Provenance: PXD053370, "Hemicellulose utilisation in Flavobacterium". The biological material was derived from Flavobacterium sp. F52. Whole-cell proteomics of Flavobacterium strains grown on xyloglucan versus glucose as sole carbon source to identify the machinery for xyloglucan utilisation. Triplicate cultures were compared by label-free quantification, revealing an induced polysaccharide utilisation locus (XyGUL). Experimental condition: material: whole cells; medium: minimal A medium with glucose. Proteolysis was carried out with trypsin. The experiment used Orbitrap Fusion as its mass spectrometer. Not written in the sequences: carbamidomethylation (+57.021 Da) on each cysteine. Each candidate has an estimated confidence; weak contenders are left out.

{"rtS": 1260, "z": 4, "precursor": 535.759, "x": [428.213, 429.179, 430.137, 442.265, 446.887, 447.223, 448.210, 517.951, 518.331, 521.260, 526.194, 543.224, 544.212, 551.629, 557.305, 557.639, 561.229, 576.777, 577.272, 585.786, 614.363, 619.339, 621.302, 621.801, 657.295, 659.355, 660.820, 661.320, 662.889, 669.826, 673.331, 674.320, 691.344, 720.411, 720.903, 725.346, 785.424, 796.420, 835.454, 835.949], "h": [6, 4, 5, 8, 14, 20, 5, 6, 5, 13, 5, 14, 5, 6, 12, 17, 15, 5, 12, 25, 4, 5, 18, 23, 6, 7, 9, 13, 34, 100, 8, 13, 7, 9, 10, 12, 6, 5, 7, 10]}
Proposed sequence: MN[Deamidated]LSNLQPAEGSTHNQNKR (likely) or MNLSN[Deamidated]LQPAEGSTHNQNKR (unlikely)
Observed mass: 2139.007 Da
Ion assignments under the best match: 429.18 = b4-H2O, 446.89 = y12(3+), 447.22 = y12(3+) 13C, 521.26 = y9(2+), 543.22 = b5-H2O, 544.21 = b5-NH3, 561.23 = b5, 576.78 = y10-H2O(2+), 577.27 = y10-NH3(2+), 585.79 = y10(2+), 621.30 = y11(2+), 621.80 = y11(2+) 13C, 657.30 = b6-NH3, 659.36 = y5, 660.82 = y12-H2O(2+), 661.32 = y12-NH3(2+), 669.83 = y12(2+), 674.32 = b6, 725.35 = y13-NH3(2+), 796.42 = y6